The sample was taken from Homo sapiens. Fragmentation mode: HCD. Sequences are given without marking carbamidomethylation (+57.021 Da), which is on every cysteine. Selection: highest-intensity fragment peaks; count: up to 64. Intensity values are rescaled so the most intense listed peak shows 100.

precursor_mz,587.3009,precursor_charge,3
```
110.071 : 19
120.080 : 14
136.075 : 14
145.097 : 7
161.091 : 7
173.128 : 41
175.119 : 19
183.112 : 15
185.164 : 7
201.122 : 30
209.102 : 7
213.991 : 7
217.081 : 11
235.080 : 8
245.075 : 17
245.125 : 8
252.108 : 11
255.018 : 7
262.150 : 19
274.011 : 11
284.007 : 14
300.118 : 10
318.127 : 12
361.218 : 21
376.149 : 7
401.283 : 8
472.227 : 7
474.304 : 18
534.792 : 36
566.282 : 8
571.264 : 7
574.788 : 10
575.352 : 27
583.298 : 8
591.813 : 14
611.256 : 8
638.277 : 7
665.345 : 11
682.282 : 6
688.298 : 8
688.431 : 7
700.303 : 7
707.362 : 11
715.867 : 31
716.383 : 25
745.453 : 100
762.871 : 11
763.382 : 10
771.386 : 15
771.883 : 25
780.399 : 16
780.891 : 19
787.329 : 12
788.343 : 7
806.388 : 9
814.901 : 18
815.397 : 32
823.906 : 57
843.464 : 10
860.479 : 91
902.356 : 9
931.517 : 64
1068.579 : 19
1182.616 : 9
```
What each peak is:
- 175.119: y1 +R
- 262.150: y2 +S
- 361.218: y3 +V
- 474.304: y4 +L
- 575.352: y5 +T
- 688.431: y6 +L
- 745.453: y7 +G
- 860.479: y8 +N(deam)
- 931.517: y9 +A
- 1068.579: y10 +H
- 534.792: y10^2+
- 1182.616: y11 +N
- 591.813: y11^2+
- 665.345: y12^2+ +F
- 715.867: y13^2+ +T
- 823.906: y15^2+ +SE
- 201.122: b2 +IS
- 245.125: y2-NH3
- 583.298: y11-NH3^2+
- 707.362: y13-NH3^2+
- 771.386: y14-H2O^2+
- 771.883: y14-NH3^2+
- 814.901: y15-H2O^2+
- 815.397: y15-NH3^2+
- 183.112: b2-H2O
- 173.128: a2
- 209.102: int HA
- 217.081: int SE
- 252.108: int NH
- 300.118: int SET-H2O
- 318.127: int SET
- 110.071: H immonium
- 120.080: F immonium
Best candidate: ISETFNHAN(deam)GLTLVSR
Estimated confidence: 0.99
PTMs: deamidation on N9
Explained intensity: 73%